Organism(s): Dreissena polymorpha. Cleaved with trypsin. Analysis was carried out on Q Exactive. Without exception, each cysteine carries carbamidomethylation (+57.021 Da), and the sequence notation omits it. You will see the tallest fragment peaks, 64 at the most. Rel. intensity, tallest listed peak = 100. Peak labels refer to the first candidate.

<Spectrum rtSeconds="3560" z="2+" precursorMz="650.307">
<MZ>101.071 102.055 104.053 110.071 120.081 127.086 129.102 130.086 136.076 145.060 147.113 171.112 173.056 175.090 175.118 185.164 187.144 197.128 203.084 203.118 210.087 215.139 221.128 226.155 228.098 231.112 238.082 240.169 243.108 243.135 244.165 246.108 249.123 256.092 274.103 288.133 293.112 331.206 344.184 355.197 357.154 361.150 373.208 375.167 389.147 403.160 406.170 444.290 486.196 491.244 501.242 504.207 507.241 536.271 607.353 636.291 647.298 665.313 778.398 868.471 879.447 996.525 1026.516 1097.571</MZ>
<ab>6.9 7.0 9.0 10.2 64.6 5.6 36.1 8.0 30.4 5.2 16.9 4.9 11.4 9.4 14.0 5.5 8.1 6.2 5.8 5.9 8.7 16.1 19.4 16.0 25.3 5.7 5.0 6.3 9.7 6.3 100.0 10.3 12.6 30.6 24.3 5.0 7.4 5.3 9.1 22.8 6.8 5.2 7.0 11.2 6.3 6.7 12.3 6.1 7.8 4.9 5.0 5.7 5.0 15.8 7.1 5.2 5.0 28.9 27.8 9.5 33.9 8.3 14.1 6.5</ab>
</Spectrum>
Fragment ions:
* 147.113 = y1+ +K
* 244.165 = y2+ +P
* 373.208 = y3+ +E
* 536.271 = y4+ +Y
* 665.313 = y5+ +E
* 778.398 = y6+ +I
* 879.447 = y7+ +T
* 1026.516 = y8+ +F
* 173.056 = b2+ +DG
* 274.103 = b3+ +T
* 129.102 = y1-H2O+
* 130.086 = y1-NH3+
* 226.155 = y2-H2O+
* 355.197 = y3-H2O+
* 647.298 = y5-H2O+
* 256.092 = b3-H2O+
* 403.160 = b4-H2O+
* 504.207 = b5-H2O+
* 145.060 = a2+
* 246.108 = a3+
* 187.144 = internal-TI-CO
* 197.128 = internal-TI-H2O
* 215.139 = internal-TI
* 221.128 = internal-TF-CO
* 231.112 = internal-TF-H2O
* 243.135 = internal-IE
* 249.123 = internal-TF
* 293.112 = internal-EY
* 344.184 = internal-TIE
* 507.241 = internal-TIEY
* 102.055 = imm(E)
* 120.081 = imm(F)
* 136.076 = imm(Y)
Ranked matches: {"DGTFTIEYEPK": "99%"}
PTMs: none
Explained intensity: 72%
Bond coverage: 9 of 10
Protein match: Uncharacterized protein (DPMN_118122, A0A9D4JN80)
Protein positions: 599-609
Neutral mass: 1298.599 Da
Stretches of unproven order: D1-G2